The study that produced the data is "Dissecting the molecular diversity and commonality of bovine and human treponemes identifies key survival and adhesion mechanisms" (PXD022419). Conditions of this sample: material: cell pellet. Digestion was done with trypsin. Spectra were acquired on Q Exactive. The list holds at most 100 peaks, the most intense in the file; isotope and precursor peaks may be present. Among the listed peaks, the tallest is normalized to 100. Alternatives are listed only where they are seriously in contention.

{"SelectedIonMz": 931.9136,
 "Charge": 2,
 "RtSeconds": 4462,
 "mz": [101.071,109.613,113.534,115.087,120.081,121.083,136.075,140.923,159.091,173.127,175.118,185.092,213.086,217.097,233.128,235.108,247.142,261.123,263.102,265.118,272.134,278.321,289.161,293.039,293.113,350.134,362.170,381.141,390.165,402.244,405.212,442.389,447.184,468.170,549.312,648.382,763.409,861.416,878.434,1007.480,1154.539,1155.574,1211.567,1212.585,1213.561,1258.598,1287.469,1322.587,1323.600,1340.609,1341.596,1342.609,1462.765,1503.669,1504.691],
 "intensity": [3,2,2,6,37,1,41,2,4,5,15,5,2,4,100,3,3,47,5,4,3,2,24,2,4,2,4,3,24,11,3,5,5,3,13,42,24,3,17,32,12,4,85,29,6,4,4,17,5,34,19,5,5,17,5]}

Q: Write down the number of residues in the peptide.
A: Residue count: 16.

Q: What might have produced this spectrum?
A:
* FDPYEGFEDDVFIGGR [0.99]

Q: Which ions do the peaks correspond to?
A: imm. F (120.08); imm. F 13C (121.08); imm. Y (136.08); y1 (175.12); int(DP-CO) (185.09); int(DP) (213.09); int(PY-CO) (233.13); a2 (235.11); int(VF) (247.14); int(PY) (261.12); b2 (263.10); int(YE-CO) (265.12); y3-NH3 (272.13); y3 (289.16); int(YE) (293.11); int(YEG) (350.13); int(DVF) (362.17); int(PYE) (390.17); y4 (402.24); int(PYEG) (447.18); y5 (549.31); y6 (648.38); y7 (763.41); y8-NH3 (861.42); y8 (878.43); y9 (1007.48); y10 (1154.54); y11 (1211.57); y12-H2O (1322.59); y12-H2O 13C (1323.60); y12 (1340.61); y13 (1503.67)

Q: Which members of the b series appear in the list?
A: b2.

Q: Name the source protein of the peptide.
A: Peptidase M20 dimerisation domain-containing protein (HMPREF9195_00458, A0AA87TFN8, Treponema medium), residues 93 to 108.

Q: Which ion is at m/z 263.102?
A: The peak at m/z 263.102 is the ion b2, which here means the first 2 residues (FD), charge 1+.